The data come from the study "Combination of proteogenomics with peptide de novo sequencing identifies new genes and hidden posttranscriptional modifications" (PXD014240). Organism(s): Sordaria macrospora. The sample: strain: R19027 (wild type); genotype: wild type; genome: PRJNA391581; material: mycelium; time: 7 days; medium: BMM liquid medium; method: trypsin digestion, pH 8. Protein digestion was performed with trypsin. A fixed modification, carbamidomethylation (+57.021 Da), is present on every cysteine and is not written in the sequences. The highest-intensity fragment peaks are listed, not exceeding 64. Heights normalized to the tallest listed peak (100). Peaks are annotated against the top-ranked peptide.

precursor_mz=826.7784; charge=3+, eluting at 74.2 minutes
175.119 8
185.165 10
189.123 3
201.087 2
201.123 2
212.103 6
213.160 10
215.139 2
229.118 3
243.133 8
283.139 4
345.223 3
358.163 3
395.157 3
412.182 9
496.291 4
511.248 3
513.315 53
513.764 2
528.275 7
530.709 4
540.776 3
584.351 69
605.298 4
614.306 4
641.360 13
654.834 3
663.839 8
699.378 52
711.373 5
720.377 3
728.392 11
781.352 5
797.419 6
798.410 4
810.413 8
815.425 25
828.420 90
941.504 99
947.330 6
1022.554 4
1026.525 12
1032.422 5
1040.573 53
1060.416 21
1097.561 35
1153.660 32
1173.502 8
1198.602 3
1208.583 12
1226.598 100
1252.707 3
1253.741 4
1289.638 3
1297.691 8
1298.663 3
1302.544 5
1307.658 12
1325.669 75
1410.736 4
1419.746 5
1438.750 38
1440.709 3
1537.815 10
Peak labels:
1226.60 b11
941.50 y9
828.42 y8
1325.67 b12
584.35 y6
1040.57 y10
513.32 y5
699.38 y7
1438.75 b13
1097.56 b10
1153.66 y11
815.43 b7
641.36 b5
1026.53 b9
1307.66 b12-H2O
1208.58 b11-H2O
728.39 b6
1537.82 b14
213.16 VL internal
185.17 VL-CO internal
412.18 PNAE internal
243.13 LE internal
175.12 y1
810.41 y8-H2O
528.28 b4
212.10 PN internal
797.42 b7-H2O
711.37 b6-NH3
283.14 PNA internal
496.29 y5-NH3
1022.55 y10-H2O
511.25 b4-NH3
345.22 y3
358.16 LED internal
1198.60 a11
229.12 EV internal
513.76 b9++
201.12 LS internal
201.09 AE internal
215.14 LE-CO internal
Proposed sequence: ERLELSSPNAEVLVLEDAPAGIR, probability 99%
Modifications: none; Calculated monoisotopic mass: 2477.3126 Da; Mass error: +0.3 ppm; Matched intensity: 88%; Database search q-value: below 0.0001; Organism: Sordaria macrospora; Observed mass: 2477.313 Da